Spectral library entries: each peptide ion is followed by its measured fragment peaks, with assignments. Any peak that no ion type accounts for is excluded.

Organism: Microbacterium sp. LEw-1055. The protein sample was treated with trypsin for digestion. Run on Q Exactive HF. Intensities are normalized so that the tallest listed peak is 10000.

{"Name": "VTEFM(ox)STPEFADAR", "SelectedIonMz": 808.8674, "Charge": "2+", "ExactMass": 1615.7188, "moz": [120.081, 173.128, 175.119, 183.112, 201.123, 227.102, 229.130, 231.095, 246.156, 295.110, 312.155, 330.163, 361.183, 378.164, 579.292, 805.384, 906.429, 993.457, 1140.498, 1223.562, 1287.555], "abundance": [1635, 1537, 1566, 4575, 1318, 487, 474, 1132, 10000, 1245, 3101, 1376, 483, 573, 1099, 8228, 1265, 4509, 491, 695, 425], "label": ["Imm-F", "a2", "y1", "b2-H2O", "b2", "internal PE", "y2-NH3", "internal TE", "y2", "internal FM(ox)", "b3-H2O", "b3", "y3", "internal TEF", "y5", "y7", "y8", "y9", "y10", "y11-CH4SO", "y11"]}
Confidence: 99%

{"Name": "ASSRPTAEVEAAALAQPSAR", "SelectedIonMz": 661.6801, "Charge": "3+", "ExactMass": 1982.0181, "moz": [143.081, 155.081, 157.133, 158.092, 173.092, 175.119, 185.127, 201.086, 201.123, 214.118, 229.117, 300.155, 413.213, 430.240, 514.754, 541.275, 558.301, 629.336, 742.416, 800.386, 813.463, 884.496, 899.452, 1028.490, 1241.617], "abundance": [1000, 767, 793, 985, 1885, 4634, 781, 897, 1094, 687, 1897, 809, 3159, 9043, 771, 763, 3928, 10000, 5552, 7158, 4546, 1002, 3362, 2666, 843], "label": ["internal AA", "internal TA-H2O", "internal AL-CO", "y1-NH3", "internal TA", "y1", "internal AL", "internal AE", "internal EV-CO", "internal AAA", "internal EV", "internal AEV", "y4-NH3", "y4", "b10²⁺", "y5-NH3", "y5", "y6", "y7", "b8", "y8", "y9", "b9", "b10", "b13"]}
Confidence: 99%

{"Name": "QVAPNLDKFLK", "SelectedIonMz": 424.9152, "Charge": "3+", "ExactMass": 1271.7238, "moz": [101.071, 120.081, 129.103, 130.086, 141.103, 147.113, 169.097, 200.140, 210.124, 211.108, 212.103, 228.135, 260.197, 281.160, 357.214, 378.211, 407.266, 440.213, 492.255, 650.387, 763.468, 860.484, 877.514], "abundance": [948, 3456, 10000, 6525, 2484, 6892, 860, 2830, 2411, 849, 4060, 1058, 2177, 6060, 630, 659, 2206, 768, 2363, 2505, 957, 862, 2573], "label": ["a1", "Imm-F", "y1-H2O", "y1-NH3", "internal AP-CO", "y1", "internal AP", "a2", "b2-H2O", "b2-NH3", "internal PN", "b2", "y2", "b3-H2O", "internal LDK", "b4-H2O", "y3", "internal PNLD", "b5-H2O", "y5", "y6", "y7-NH3", "y7"]}
Confidence: 99%

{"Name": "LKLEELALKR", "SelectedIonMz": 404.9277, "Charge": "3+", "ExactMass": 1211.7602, "moz": [84.081, 86.097, 102.056, 175.119, 215.139, 243.134, 416.297, 487.334, 600.414, 729.455, 858.499], "abundance": [7072, 10000, 531, 2896, 2236, 1837, 807, 2041, 938, 993, 726], "label": ["Imm-K-NH3", "Imm-L/I", "Imm-E", "y1", "internal LE-CO", "internal LE", "y3", "y4", "y5", "y6", "y7"]}
Confidence: 99%